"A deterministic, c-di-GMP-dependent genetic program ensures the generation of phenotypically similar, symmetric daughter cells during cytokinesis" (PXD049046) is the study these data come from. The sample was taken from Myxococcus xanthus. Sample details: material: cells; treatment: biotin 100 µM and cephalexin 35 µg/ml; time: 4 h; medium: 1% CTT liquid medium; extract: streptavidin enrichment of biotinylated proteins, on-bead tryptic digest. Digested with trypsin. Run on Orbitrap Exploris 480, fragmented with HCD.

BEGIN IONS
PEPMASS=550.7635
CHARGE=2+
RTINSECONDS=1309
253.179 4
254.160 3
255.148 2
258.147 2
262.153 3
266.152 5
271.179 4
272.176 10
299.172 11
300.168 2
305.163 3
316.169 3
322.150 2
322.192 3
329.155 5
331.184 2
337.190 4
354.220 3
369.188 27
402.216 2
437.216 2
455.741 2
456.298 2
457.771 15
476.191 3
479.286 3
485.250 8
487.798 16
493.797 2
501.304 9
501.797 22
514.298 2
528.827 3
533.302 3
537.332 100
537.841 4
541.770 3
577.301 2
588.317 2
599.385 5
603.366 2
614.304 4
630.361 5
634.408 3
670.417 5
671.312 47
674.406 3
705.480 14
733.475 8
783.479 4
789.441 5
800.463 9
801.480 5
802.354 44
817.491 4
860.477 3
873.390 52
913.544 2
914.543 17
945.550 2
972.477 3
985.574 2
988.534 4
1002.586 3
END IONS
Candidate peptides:
* AGVAMGEYFR [firm]
Modified residues: none
Elemental formula: C49H73N13O14S
Precursor error: +0.3 ppm
Explained intensity: 32%
Cleavages seen: 7 of 9
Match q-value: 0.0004
Precursor neutral mass: 1099.512 Da
Specificity: one end was not made by the enzyme
Fragment ions: 271.179 a4; 299.172 b4; 305.163 y2-NH3; 322.192 y2; 485.250 y3; 614.304 y4; 671.312 y5; 802.354 y6; 873.390 y7; 972.477 y8